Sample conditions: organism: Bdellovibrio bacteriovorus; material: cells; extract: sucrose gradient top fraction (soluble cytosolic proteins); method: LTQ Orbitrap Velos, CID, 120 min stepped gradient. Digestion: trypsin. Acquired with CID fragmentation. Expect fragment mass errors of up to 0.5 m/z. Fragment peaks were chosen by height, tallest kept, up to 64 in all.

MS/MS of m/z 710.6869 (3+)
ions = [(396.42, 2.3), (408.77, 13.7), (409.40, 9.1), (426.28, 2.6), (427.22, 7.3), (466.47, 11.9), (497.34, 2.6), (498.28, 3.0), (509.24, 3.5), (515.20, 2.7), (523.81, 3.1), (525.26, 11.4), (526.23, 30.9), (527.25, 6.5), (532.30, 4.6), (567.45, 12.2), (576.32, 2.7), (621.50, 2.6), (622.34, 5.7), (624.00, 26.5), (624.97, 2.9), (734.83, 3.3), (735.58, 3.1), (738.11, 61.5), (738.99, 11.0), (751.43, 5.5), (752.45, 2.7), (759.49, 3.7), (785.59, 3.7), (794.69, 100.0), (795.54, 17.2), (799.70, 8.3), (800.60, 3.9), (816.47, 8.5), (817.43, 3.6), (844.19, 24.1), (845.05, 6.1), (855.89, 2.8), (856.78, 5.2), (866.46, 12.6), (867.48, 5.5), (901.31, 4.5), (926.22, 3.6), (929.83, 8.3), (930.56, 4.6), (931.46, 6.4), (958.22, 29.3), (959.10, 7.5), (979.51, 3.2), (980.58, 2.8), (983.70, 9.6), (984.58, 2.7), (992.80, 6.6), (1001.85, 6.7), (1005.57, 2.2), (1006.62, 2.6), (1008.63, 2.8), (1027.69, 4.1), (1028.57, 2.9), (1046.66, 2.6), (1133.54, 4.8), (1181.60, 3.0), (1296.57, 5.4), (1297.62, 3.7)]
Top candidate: QSGGNVIIDISDDGGGINRDK
Confidence: 99%
Mods: none
Calculated mass: 2129.0349 Da
Error: +1.9 ppm
Explained intensity: 71%
Backbone bonds with an ion: 12 of 20
Protein match: histidine kinase (B9G79_02145, A0A1Z3N4Q8)
Species: Bdellovibrio bacteriovorus
Stretches of unproven order: Q1-S2, G4-N5, I8-D9, G15-I17, N18-K21
Interpreted peaks:
ion	m/z
y4	532.30
y7	759.49
y8	816.47
y8(2+)	408.77
y9	931.46
y9(2+)	466.47
y10	1046.66
y10(2+)	523.81
y11	1133.54
y11(2+)	567.45
y12(2+)	624.00
y14(2+)	738.11
y15(2+)	794.69
y16(2+)	844.19
y18(2+)	929.83
y19(2+)	958.22
b17(2+)	799.70
b5-NH3	427.22
b6-H2O	525.26
b6-NH3	526.23
b8-H2O	751.43
b9-H2O	866.46
b12-H2O	1181.60
b20-H2O(2+)	983.70
b6-NH3 M+1	527.25
y8 M+1	817.43